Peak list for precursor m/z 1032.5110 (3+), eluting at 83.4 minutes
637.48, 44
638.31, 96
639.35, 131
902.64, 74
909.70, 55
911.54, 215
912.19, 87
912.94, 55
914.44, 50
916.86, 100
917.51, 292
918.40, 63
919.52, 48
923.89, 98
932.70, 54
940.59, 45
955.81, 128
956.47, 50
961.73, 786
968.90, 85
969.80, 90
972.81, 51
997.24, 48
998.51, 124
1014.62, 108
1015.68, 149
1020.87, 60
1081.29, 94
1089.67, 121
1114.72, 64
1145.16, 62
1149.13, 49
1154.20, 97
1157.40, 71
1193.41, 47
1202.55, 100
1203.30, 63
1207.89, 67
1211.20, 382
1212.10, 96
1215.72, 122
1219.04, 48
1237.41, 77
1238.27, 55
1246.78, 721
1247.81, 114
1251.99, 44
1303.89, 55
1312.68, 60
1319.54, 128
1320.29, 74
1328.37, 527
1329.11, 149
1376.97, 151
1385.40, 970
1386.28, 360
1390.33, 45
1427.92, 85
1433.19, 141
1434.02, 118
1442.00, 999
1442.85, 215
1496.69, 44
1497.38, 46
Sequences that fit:
* NVLNYANEQLDEQNK[Label:13C(6)15N(2)]VTSIDEYK[Label:13C(6)15N(2)]ESK[Label:13C(6)15N(2)] 99%
Molecular formula: C113[13C]18H207N29[15N]6O50
Precursor error: -1.5 ppm
Bond coverage: 14 of 25
Source protein: Phage cI-like repressor (NWMN_0994, A0A0H3K845)
Neutral mass: 3094.511 Da
Order taken from the database: N1-V2, Q9-L10, E12-V16, S18-I19, E21-E24, S25-K26
Labelled peaks:
* 1442.00 = y24++
* 1385.40 = y23++
* 961.73 = y24+++
* 1246.78 = y21++
* 1328.37 = y22++
* 1211.20 = y20++
* 911.54 = y15++
* 1215.72 = y10+
* 1089.67 = y18++
* 923.89 = y23+++
* 1154.20 = y19++
* 1427.92 = b24++
* 968.90 = y16++
* 1114.72 = y9+
* 914.44 = y7+
* 1149.13 = b20++

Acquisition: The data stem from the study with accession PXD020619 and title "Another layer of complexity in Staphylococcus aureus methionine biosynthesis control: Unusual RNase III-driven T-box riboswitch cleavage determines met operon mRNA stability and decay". The biological material was derived from Staphylococcus aureus subsp. aureus str. Newman. Digestion was done with trypsin. Fragmentation method: CID. Fragment m/z values are accurate only to about 0.5.